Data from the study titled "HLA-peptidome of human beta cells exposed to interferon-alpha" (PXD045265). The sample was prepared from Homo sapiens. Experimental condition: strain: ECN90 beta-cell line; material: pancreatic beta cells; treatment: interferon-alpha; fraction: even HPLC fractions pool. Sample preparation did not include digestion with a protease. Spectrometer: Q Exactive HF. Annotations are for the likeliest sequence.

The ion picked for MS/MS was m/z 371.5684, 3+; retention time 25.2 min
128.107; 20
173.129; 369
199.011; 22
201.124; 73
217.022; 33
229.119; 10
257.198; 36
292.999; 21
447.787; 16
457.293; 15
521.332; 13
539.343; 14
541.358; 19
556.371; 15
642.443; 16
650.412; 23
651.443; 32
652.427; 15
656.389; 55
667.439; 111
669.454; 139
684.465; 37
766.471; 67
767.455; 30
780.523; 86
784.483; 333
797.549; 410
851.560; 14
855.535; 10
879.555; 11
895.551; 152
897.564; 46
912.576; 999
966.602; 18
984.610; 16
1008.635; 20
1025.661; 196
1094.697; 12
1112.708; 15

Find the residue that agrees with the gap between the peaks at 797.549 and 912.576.
Subtraction gives 115.027, which matches the residue mass of aspartate (D) (115.027).

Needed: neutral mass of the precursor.
Multiplying (m/z − 1.00728) by 3 gives a neutral mass of 1111.683 Da.

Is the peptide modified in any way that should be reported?
No, none to report.

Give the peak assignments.
684.47,y5
797.55,y6
912.58,y7
1025.66,y8
201.12,b2
257.20,y2-H2O
667.44,y5-NH3
780.52,y6-NH3
895.55,y7-NH3
447.79,y7-H2O++
1008.64,y8-NH3
173.13,a2
229.12,int(ID)

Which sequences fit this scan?
1) SIDLPRRKK - almost certain, 99%

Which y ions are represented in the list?
y5, y6, y7 and y8.